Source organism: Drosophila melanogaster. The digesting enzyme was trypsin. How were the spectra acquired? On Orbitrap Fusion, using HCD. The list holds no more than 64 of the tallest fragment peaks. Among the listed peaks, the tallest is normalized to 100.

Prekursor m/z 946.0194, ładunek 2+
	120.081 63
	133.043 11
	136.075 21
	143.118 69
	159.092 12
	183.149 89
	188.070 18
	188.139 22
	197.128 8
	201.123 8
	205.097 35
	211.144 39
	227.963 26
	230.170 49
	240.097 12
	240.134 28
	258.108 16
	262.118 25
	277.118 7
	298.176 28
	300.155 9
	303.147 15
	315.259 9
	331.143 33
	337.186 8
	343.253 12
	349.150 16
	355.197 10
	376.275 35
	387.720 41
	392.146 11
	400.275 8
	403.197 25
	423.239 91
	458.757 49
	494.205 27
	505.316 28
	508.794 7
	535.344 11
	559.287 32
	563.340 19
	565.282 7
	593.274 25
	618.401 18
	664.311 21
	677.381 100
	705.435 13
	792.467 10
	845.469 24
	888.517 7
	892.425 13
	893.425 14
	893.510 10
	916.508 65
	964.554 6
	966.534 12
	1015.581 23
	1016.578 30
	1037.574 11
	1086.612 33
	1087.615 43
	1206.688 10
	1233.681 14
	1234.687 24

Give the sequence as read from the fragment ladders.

With a charge of 2+, the precursor at m/z 946.0194 amounts to 1890.024 Da as a neutral molecule.

y series, reading in from the C-terminus, initial value water plus a proton (19.018):
y1 205.097: +186.079 = W
y2 262.118: +57.021 = G
y3 349.150: +87.032 = S
y5 559.287: +210.137 = a gap that may be L/I + P (this step gives no order)
Delta mass, final y ion to intact peptide (MH+): 1331.74 = a gap that this step does not resolve

For the b series, read from the N-terminus and start from a proton (1.007):
b1 343.253: +342.246 = L/I with the terminal +229.16
b2 400.275: +57.022 = G
b3 563.340: +163.065 = Y
b4 677.381: +114.041 = N
b6 845.469: +168.088 = a gap that may be A + P (this step gives no order)
b7 916.508: +71.039 = A
b8 1015.581: +99.073 = V
b9 1086.612: +71.031 = A
b10 1233.681: +147.069 = F

Joining the ladders at b 1233.681 and y 559.287: 99.07 = V

Sequence with mass gaps: (tmt)-LGYN<gap 168.088>AVAFV<gap 210.137>SGW. Each L may be isoleucine.

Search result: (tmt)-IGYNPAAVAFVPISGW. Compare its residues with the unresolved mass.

PA weighs 168.090, for the gap of 168.088.
PI weighs 210.137, for the gap of 210.137.
Peptide mass: 1890.024 Da (calculated).

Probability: 99%
Explained peaks: 205.097 y1 | 262.118 y2 | 349.150 y3 | 559.287 y5 | 343.253 b1 | 400.275 b2 | 563.340 b3 | 677.381 b4 | 845.469 b6 | 916.508 b7 | 1015.581 b8 | 1086.612 b9 | 1233.681 b10 | 331.143 y3-H2O | 315.259 a1 | 535.344 a3 | 888.517 a7 | 240.134 internal PAA | 298.176 internal PIS | 355.197 internal PISG | 120.081 immonium F | 136.075 immonium Y | 159.092 immonium W | 230.170 whole tag | 1087.615 b9 isotope